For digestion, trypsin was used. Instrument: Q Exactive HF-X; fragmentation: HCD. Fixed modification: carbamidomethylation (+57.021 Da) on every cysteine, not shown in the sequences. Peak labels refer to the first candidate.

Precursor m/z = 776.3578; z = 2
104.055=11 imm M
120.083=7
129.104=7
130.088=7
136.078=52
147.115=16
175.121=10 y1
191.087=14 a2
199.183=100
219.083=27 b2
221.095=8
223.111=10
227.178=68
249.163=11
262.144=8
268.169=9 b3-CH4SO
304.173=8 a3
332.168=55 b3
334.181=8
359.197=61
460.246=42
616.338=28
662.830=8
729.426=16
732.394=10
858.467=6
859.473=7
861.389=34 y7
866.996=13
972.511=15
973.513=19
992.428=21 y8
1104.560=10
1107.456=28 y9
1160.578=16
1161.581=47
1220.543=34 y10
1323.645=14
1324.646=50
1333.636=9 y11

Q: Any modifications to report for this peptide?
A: Yes. What should be reported: oxidation on M1.

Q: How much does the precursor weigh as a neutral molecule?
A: 1550.701 Da, where the mass equals 2 times (m/z − 1.00728).

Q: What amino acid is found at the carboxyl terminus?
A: R (arginine).

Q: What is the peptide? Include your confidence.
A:
- M[Oxidation]AILDMPEEMAER [99%]
Likely co-fragmented peptide: ILYGMNELGVTPDK [z=2] - y1 147.115, b2 227.178, y2 262.144, y3 359.197, y4 460.246, y6 616.338, y7 729.426, y8 858.467, y9 972.511, y11 1160.578, y12 1323.645